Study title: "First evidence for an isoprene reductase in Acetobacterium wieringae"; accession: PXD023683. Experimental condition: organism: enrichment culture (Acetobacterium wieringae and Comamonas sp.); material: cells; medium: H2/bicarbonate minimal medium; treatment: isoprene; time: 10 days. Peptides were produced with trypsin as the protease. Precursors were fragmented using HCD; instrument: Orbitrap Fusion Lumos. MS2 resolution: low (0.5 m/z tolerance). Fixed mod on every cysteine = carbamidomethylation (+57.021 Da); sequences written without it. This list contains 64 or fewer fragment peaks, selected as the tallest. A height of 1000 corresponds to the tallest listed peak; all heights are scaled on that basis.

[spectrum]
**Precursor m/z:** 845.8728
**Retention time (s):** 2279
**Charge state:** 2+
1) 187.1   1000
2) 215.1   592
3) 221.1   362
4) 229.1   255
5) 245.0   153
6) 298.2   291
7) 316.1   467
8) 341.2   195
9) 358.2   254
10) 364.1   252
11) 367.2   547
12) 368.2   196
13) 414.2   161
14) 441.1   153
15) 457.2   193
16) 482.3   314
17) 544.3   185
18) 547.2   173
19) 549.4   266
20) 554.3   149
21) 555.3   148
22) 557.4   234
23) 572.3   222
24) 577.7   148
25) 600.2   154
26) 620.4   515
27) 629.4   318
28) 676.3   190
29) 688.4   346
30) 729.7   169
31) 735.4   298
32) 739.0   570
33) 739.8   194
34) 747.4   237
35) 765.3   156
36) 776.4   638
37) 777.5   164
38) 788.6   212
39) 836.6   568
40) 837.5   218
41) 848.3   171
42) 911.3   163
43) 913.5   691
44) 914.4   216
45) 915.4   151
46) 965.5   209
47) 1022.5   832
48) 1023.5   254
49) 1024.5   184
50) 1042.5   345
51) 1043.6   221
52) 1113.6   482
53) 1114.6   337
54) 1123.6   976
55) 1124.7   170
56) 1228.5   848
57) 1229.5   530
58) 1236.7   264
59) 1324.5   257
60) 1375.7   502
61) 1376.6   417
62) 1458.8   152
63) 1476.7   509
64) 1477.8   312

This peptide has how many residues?
A total of 14 residues.

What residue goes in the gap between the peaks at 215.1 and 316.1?
The distance between the peaks is 101.0, which fits the residue mass of threonine (T), 101.0.

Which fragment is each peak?
- a2, 187.1
- b2, 215.1
- b3-H2O, 298.2
- b3, 316.1
- y3, 367.2
- y3 M+1, 368.2
- y7++, 457.2
- y4, 482.3
- y9++, 557.4
- y5, 629.4
- y11++, 688.4
- y12++, 739.0
- y6, 776.4
- y6 M+1, 777.5
- y13++, 788.6
- parent-H2O++, 836.6
- y7, 913.5
- y7 M+1, 914.4
- y8, 1042.5
- y8 M+1, 1043.6
- y9, 1113.6
- y9 M+1, 1114.6
- y10, 1228.5
- y10 M+1, 1229.5
- b11, 1324.5
- y11, 1375.7
- y11 M+1, 1376.6
- y12, 1476.7
- y12 M+1, 1477.8

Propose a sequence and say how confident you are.
DVTFDAEHFFDGYK (very high)

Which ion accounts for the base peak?
The ion at m/z 187.1 is a2, corresponding to the first 2 residues (DV), charge 1+, minus CO.

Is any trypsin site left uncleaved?
No missed cleavages.

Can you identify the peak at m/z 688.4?
mz=688.4; ion=y11++; description=the last 11 residues (FDAEHFFDGYK), charge 2+

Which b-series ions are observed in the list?
b2, b3 and b11.